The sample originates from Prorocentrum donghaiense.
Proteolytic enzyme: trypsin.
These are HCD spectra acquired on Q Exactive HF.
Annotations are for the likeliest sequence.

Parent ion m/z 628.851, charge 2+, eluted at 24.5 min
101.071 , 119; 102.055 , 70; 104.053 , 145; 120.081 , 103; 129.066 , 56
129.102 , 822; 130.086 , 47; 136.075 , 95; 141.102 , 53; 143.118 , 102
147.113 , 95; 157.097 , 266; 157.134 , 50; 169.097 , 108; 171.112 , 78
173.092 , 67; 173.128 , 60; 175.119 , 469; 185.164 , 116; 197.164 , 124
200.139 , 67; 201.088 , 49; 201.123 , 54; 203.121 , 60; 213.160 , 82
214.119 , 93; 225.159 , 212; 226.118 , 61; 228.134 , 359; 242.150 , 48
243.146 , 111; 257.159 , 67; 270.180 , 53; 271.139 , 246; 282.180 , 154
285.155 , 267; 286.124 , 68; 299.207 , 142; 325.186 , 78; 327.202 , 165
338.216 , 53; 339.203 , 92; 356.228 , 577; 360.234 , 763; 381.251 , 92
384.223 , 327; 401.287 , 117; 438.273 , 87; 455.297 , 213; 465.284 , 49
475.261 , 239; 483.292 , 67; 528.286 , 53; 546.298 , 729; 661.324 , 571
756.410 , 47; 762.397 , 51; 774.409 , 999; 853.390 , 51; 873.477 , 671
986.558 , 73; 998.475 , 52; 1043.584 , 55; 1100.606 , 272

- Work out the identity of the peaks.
  774.409 = y(7); 129.102 = a(2); 360.234 = y(3); 546.298 = y(5); 873.477 = y(8); 356.228 = a(5); 661.324 = y(6); 175.119 = y(1); 228.134 = int GGL; 384.223 = b(5); 1100.606 = y(11); 157.097 = b(2); 271.139 = b(4); 475.261 = y(4); 455.297 = a(6); 327.202 = int VGGL; 185.164 = int LV-CO; 243.146 = a(4); 143.118 = int GL-CO; 214.119 = b(3); 213.160 = int LV; 171.112 = int GL; 986.558 = y(9); 483.292 = b(6); 1043.584 = y(10); 270.180 = int GLV; 465.284 = b(6)-H2O

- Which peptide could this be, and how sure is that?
  GVGGLVLDAN(+0.98)GKR
Estimated probability: 0.99